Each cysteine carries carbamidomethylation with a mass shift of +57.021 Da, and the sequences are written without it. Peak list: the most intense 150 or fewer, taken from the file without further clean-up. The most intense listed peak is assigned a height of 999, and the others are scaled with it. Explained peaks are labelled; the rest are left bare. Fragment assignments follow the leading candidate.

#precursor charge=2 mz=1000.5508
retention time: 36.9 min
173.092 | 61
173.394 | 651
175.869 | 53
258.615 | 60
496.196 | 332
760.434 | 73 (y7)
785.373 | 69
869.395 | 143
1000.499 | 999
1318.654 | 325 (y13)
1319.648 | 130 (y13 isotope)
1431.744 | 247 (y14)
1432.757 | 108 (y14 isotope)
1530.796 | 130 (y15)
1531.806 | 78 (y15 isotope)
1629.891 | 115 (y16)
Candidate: TIGVVVLGDESGISEGQLVK 90%
Modified residues: none | Calculated mass: 1999.0837 Da | Explained intensity: 34% | Bond coverage: 5 of 19 | Protein: ATP synthase subunit alpha (atpA, A0A0D8FX63) | Location: 74-93 | Measured neutral mass: 1999.087 Da | Cleavage: one end was not made by the enzyme

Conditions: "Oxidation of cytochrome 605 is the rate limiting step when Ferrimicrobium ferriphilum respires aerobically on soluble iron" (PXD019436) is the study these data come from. The sample analysed here came from Ferrimicrobium acidiphilum DSM 19497. Digested with trypsin. Instrument: Orbitrap Fusion, HCD.